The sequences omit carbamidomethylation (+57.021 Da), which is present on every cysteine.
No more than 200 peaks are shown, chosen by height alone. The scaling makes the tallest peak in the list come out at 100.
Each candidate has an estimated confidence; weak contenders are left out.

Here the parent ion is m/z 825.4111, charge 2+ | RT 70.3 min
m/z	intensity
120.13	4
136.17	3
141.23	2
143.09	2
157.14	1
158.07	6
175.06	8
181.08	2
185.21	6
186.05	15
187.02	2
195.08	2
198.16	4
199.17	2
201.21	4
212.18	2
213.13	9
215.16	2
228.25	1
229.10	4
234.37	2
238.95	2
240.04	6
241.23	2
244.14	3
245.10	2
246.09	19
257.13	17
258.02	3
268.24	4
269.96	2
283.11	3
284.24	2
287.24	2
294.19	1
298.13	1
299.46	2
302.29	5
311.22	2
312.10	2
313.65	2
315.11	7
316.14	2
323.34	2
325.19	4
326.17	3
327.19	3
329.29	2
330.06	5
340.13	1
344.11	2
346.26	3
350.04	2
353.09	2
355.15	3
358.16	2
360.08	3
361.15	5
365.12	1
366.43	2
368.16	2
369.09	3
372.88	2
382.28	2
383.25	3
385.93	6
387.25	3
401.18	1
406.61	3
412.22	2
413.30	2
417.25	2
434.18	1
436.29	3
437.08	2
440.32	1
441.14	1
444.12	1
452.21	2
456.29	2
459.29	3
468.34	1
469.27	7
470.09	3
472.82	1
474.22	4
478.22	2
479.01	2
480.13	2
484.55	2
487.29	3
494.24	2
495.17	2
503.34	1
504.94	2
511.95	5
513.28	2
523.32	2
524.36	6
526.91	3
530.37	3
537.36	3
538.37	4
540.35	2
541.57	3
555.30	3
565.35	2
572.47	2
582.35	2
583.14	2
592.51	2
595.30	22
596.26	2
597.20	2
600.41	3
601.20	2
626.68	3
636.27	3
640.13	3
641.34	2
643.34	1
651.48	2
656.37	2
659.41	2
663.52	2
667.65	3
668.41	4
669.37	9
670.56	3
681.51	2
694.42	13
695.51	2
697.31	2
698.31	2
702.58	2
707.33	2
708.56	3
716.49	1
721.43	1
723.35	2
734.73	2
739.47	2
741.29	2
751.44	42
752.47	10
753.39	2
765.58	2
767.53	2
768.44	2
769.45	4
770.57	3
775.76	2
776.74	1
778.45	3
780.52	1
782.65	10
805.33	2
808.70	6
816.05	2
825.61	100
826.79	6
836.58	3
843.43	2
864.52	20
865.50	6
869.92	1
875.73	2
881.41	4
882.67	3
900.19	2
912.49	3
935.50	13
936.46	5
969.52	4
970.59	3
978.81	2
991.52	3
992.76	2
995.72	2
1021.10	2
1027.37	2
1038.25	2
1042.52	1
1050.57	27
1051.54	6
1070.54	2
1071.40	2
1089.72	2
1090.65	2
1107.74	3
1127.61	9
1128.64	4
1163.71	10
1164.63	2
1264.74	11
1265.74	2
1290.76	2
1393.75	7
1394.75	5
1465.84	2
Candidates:
- NAAETLDALGVAYDAR, probability 0.99
Calculated monoisotopic mass: 1648.8057 Da
Mass error: +1.2 ppm
Backbone bonds with an ion: 14 of 15
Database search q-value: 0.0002
From protein: N5-carboxyaminoimidazole ribonucleotide mutase (purE, A0A2N9AT94)
Location: 27-42
Observed mass: 1648.808 Da
Fragment annotation: 136.17 imm. Y, 157.14 y1-H2O, 175.06 y1, 186.05 b2, 240.04 b3-NH3, 246.09 y2, 257.13 b3, 358.16 a4, 361.15 y3, 368.16 b4-H2O, 369.09 b4-NH3, 469.27 b5-H2O, 470.09 b5-H2O M+1, 487.29 b5, 524.36 y4, 595.30 y5, 596.26 y5 M+1, 600.41 b6, 694.42 y6, 695.51 y6 M+1, 698.31 b7-NH3, 751.44 y7, 752.47 y7 M+1, 769.45 b8-NH3, 864.52 y8, 865.50 y8 M+1, 881.41 b9-H2O, 935.50 y9, 936.46 y9 M+1, 1050.57 y10, 1051.54 y10 M+1, 1163.71 y11, 1164.63 y11 M+1, 1264.74 y12, 1265.74 y12 M+1, 1393.75 y13, 1394.75 y13 M+1

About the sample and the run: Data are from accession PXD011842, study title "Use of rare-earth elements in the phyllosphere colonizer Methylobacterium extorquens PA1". The biological source of the sample is Methylorubrum extorquens PA1. Sample details: strain: PA1; material: bacterial cells. The peptides come from proteins digested with trypsin. Instrument = Orbitrap Fusion; fragmentation = HCD. The fragment scans are low resolution (about ±0.5 m/z).